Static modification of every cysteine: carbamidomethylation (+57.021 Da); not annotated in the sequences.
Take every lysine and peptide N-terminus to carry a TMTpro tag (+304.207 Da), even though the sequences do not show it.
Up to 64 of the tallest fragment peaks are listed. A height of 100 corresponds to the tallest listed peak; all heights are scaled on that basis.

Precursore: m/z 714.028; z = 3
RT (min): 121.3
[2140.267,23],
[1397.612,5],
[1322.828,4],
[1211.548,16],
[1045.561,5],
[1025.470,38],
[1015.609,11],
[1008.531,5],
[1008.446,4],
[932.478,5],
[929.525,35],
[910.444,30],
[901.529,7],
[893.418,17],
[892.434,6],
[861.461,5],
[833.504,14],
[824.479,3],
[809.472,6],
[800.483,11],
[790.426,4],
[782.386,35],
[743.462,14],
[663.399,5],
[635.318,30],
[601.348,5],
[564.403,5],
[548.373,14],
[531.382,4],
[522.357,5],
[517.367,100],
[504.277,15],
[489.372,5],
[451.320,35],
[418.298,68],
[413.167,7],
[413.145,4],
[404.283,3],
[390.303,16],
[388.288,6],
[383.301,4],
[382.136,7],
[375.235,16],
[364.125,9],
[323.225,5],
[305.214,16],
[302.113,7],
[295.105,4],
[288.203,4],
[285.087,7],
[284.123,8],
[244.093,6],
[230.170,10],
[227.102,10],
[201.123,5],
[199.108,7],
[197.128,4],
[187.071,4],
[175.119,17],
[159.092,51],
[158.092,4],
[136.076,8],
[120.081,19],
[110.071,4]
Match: IVPEGEWDQFMESLR 0.99
Mods: only the fixed ones | Calculated mass: 2139.0631 Da | Explained intensity: 74% | Cleavages seen: 13 of 14 | Protein's organism: Mus musculus
Assigned peaks: 120.081 (Imm-F), 158.092 (y1-NH3), 159.092 (Imm-W), 175.119 (y1), 187.071 (internal EG), 197.128 (internal VP), 199.108 (internal PE-CO), 201.123 (internal SL), 227.102 (internal PE), 244.093 (internal DQ), 284.123 (internal PEG), 288.203 (y2), 302.113 (internal WD), 305.214 (cleaved tag), 375.235 (y3), 390.303 (a1), 413.167 (internal PEGE), 418.298 (b1), 489.372 (a2), 504.277 (y4), 517.367 (b2), 635.318 (y5), 743.462 (b4), 782.386 (y6), 800.483 (b5), 892.434 (y7-H2O), 893.418 (y7-NH3), 901.529 (a6), 910.444 (y7), 929.525 (b6), 1008.446 (y8-NH3), 1025.470 (y8), 1211.548 (y9), 1397.612 (y11)

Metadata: The sample was obtained from Mus musculus. Conditions of this sample: material: chondrocytes; extract: total protein (unenriched); fraction: 03. Digested with trypsin. MS instrument: Orbitrap Fusion Lumos.